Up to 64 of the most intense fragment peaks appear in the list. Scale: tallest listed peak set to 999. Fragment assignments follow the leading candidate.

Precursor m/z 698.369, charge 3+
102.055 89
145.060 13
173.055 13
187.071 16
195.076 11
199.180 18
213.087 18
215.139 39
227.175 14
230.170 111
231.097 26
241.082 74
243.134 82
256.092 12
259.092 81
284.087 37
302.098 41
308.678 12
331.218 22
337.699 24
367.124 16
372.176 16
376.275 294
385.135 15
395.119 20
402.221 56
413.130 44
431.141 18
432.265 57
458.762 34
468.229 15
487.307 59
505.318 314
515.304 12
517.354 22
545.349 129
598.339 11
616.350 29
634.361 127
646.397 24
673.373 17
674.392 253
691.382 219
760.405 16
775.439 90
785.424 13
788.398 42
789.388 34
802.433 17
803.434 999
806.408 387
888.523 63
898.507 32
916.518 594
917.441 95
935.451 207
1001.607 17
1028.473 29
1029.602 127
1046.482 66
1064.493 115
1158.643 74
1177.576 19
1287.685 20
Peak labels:
ion	m/z
imm. E	102.055
int. DG-28	145.060
int. DG	173.055
int. GE	187.071
int. LL-28	199.180
int. TL	215.139
int. LL	227.175
cleaved tag	230.170
int. EE-28	231.097
int. EE-18	241.082
int. LE	243.134
int. EE	259.092
int. EDG-18	284.087
int. EDG	302.098
y3-18^2	308.678
b1	331.218
int. LEE	372.176
y1	376.275
int. EEDG	431.141
b2	432.265
y6^2	468.229
y2-18	487.307
y2	505.318
a3	517.354
b3	545.349
y3-18	616.350
y3	634.361
a4	646.397
y4-18	673.373
b4	674.392
y4	691.382
a5	775.439
b5-18	785.424
y5-18	788.398
y5-17	789.388
b5	803.434
y5	806.408
a6	888.523
b6-18	898.507
b6	916.518
y6-18	917.441
y6	935.451
a7	1001.607
b7	1029.602
y7-18	1046.482
y7	1064.493
b8	1158.643
y8	1177.576
b9	1287.685
Candidate: (tmt)-TTLEELLEEDGEEK(tmt)
Posterior probability: 99%
Modified residues: a TMT 6/10/11-plex tag on the N-terminus and a TMT 6/10/11-plex tag on K14
Cleavages seen: 13 of 13
Observed mass: 2092.085 Da
Residues the ladder does not order: none

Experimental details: This one is from Mus musculus. Conditions of this sample: strain: C57BL/6J; material: quadriceps muscle; extract: TiO2 phosphopeptide enrichment (acetyl-lysine flow-through); sex: female; mixed groups: young, aged, aged + Corylin, pooled reference. Digestion: trypsin. The spectra were recorded on Orbitrap Fusion Lumos.